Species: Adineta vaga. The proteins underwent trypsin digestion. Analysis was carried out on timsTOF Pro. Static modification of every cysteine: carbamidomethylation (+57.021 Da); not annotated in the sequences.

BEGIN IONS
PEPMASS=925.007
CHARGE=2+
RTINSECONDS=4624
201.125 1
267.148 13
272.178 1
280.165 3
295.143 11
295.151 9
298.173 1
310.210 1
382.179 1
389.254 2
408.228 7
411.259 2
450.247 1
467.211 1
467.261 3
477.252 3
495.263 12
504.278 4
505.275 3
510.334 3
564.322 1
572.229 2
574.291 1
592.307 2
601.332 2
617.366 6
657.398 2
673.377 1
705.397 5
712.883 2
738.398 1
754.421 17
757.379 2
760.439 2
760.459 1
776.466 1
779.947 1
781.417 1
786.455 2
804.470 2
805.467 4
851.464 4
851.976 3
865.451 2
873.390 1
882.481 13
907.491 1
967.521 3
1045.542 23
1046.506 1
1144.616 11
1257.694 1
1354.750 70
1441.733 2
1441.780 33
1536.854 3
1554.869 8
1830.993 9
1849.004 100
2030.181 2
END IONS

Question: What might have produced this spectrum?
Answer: FFLSPLVYQHIDTIR
Assignment confidence: almost certain, 99%
Could also be: nothing close

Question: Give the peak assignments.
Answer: 201.125 (LS internal) | 267.148 (a(2)) | 295.143 (b(2)) | 389.254 (y(3)) | 408.228 (b(3)) | 411.259 (LSPL internal) | 477.252 (b(4)-H2O) | 495.263 (b(4)) | 504.278 (y(4)) | 564.322 (a(5)) | 592.307 (b(5)) | 601.332 (PLVYQ internal) | 617.366 (y(5)) | 673.377 (b(11) 2+) | 705.397 (b(6)) | 712.883 (y(12)-NH3 2+) | 738.398 (PLVYQH internal) | 754.421 (y(6)) | 781.417 (b(13) 2+) | 786.455 (b(7)-H2O) | 804.470 (b(7)) | 851.464 (y(14) 2+) | 865.451 (y(7)-NH3) | 882.481 (y(7)) | 967.521 (b(8)) | 1045.542 (y(8)) | 1144.616 (y(9)) | 1257.694 (y(10)) | 1354.750 (y(11)) | 1441.780 (y(12)) | 1536.854 (y(13)-H2O) | 1554.869 (y(13)) | 1849.004 (parent)

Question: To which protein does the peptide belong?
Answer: Nucleolar pre-ribosomal-associated protein 1 (EDS130_LOCUS15973, A0A814FX01, Adineta ricciae), residues 198 to 212 (other genes whose proteins hold it: 2).

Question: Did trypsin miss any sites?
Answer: No.